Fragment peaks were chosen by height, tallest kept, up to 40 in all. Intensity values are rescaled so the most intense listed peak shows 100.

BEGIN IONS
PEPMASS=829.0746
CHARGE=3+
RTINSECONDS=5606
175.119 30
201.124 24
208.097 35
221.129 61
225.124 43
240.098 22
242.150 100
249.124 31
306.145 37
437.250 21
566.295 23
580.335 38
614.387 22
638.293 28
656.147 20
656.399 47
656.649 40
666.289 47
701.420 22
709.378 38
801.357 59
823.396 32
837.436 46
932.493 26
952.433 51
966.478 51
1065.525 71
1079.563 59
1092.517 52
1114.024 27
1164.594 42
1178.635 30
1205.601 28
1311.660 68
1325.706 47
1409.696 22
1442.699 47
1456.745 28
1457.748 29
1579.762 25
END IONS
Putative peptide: LQQFFNQHMFVLEQEEYVR
Confidence in the match: 99%
Chemical formula: C114H165N29O32S
Theoretical neutral mass: 2484.1896 Da
Share of listed intensity explained: 37%
Bonds covered: 11 of 18
Stretches of unproven order: L1-Q2, Q3-Q7, Q14-E15, Y17-V18
Identified fragments: 175.119 -> y1, 225.124 -> b2-NH3, 242.150 -> b2, 437.250 -> y3, 566.295 -> y4, 823.396 -> y6, 952.433 -> y7, 1065.525 -> y8, 1114.024 -> y17-NH3^2, 1164.594 -> y9, 1311.660 -> y10, 1442.699 -> y11, 1579.762 -> y12

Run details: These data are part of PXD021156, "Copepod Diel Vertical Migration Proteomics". Digest: trypsin. Fragmentation: HCD; instrument: Q Exactive.